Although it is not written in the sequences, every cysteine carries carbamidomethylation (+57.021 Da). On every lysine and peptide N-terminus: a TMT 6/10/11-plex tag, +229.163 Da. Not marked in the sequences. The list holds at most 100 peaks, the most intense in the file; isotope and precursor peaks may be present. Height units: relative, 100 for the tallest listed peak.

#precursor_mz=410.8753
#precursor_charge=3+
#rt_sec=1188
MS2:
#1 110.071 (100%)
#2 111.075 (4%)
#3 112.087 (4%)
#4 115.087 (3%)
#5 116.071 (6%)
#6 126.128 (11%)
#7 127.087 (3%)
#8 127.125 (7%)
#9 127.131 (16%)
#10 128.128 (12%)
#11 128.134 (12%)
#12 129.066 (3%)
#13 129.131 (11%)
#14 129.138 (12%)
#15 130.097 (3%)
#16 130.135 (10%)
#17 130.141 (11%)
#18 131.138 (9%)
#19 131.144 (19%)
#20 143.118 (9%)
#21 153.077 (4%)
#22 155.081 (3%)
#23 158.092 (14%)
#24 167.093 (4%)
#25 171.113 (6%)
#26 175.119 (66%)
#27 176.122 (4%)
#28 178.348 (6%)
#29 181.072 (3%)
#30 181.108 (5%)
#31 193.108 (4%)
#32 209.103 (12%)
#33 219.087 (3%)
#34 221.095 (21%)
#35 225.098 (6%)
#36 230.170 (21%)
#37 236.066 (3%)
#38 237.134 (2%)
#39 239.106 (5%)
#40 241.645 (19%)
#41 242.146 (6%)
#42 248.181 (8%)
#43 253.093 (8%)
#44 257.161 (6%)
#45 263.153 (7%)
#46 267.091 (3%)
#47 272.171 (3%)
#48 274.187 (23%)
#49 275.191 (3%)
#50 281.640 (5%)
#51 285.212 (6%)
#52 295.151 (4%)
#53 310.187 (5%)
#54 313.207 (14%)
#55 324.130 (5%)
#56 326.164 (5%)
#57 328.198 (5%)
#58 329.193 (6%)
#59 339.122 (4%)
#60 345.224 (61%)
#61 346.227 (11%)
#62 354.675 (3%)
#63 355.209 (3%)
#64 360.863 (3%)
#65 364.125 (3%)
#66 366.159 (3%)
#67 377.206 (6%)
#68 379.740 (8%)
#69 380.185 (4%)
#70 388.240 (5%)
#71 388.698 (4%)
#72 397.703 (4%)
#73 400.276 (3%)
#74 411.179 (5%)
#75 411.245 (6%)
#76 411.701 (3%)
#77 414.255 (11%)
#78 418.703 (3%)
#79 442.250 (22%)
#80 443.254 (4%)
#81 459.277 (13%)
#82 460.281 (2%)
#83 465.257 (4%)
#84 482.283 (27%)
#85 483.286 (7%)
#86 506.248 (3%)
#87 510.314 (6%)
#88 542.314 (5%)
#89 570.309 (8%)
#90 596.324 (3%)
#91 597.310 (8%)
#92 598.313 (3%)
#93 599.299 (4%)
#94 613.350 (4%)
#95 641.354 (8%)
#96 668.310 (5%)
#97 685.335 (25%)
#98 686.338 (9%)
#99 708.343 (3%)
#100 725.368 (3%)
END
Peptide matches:
* M[+15.9949]EQDHAVR [high, 99%]
Chemical formula: C47[13C]4H84N15[15N]O17S | Calculated monoisotopic mass: 1229.6026 Da | Precursor error: +1.2 ppm | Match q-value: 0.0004 | Species: Homo sapiens | Order not fixed by the main ion series: none
Annotation:
- 110.071: imm. H
- 111.075: imm. H 13C
- 112.087: imm. R-17
- 126.128: reporter
- 127.125: reporter
- 127.131: reporter
- 128.128: reporter
- 128.134: reporter
- 129.131: reporter
- 129.138: reporter
- 130.135: reporter
- 130.141: reporter
- 131.138: reporter
- 131.144: reporter
- 143.118: int. AV-28
- 158.092: y1-17
- 171.113: int. AV
- 175.119: y1
- 176.122: y1 13C
- 181.108: int. HA-28
- 209.103: int. HA
- 225.098: int. DH-28
- 230.170: tag ion
- 241.645: y4^2
- 242.146: y4^2 13C
- 253.093: int. DH
- 257.161: y2-17
- 274.187: y2
- 275.191: y2 13C
- 324.130: int. DHA
- 328.198: y3-17
- 345.224: y3
- 346.227: y3 13C
- 354.675: y6-17^2
- 377.206: b1
- 418.703: y7-18^2
- 442.250: b2-64
- 443.254: b2-64 13C
- 465.257: y4-17
- 482.283: y4
- 483.286: y4 13C
- 506.248: b2
- 570.309: b3-64
- 597.310: y5
- 598.313: y5 13C
- 685.335: b4-64
- 686.338: b4-64 13C
- 708.343: y6-17
- 725.368: y6

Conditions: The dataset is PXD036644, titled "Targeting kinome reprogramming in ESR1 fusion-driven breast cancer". The study's record names Homo sapiens and Mus musculus. The sample: material: patient-derived xenograft tumor; clinical group: ER-positive breast cancer; fraction: 04. The peptides come from proteins digested with trypsin. Data were collected with HCD fragmentation on LTQ Orbitrap.